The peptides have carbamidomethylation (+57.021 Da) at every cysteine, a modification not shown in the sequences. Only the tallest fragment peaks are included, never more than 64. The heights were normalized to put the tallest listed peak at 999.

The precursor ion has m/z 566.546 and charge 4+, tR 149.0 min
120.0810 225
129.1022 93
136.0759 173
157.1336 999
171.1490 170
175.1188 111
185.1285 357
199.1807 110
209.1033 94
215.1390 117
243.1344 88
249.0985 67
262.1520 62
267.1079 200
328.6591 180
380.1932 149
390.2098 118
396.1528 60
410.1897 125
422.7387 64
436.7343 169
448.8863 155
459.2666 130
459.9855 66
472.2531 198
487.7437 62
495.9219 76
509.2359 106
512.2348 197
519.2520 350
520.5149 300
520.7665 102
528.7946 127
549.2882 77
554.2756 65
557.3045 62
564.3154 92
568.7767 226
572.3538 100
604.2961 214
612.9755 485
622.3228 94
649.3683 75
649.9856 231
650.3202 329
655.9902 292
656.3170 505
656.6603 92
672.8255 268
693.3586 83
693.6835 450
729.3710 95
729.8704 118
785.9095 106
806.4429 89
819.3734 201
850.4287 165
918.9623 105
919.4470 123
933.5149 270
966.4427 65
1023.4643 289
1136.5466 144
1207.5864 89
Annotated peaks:
175.1188 → y1
262.1520 → y2
390.2098 → y3
519.2520 → y4
656.3170 → y5
328.6591 → y5²⁺
819.3734 → y6
410.1897 → y6²⁺
966.4427 → y7
1023.4643 → y8
512.2348 → y8²⁺
1136.5466 → y9
568.7767 → y9²⁺
1207.5864 → y10
604.2961 → y10²⁺
672.8255 → y11²⁺
448.8863 → y11³⁺
729.3710 → y12²⁺
785.9095 → y13²⁺
850.4287 → y14²⁺
918.9623 → y15²⁺
612.9755 → y15³⁺
655.9902 → y16³⁺
693.6835 → y17³⁺
520.5149 → y17⁴⁺
185.1285 → b2
564.3154 → b5
693.3586 → b6
806.4429 → b7
528.7946 → b9²⁺
649.3683 → b12²⁺
157.1336 → a2
209.1033 → internal HA
215.1390 → internal IE-CO
243.1344 → internal IE
249.0985 → internal EH-H2O
267.1079 → internal EH
380.1932 → internal IEH
396.1528 → internal EHE
509.2359 → internal IEHE
120.0810 → immonium F
136.0759 → immonium Y
520.7665 → y17⁴⁺+i
729.8704 → y12²⁺+i
ID: AIIEHEILHALGFYHEQSR (0.99)
Chemical formula: C103H155N29O29 | Theoretical neutral mass: 2262.1546 Da | Matched intensity: 77% | Bonds covered: 17 of 18 | Order not fixed by the main ion series: A1-I2

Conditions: Conditions of this sample: organism: human gut microbiota; material: fecal microbes (stool). Proteins were subjected to digestion with trypsin. Acquisition details: instrument Orbitrap Fusion, fragmentation HCD.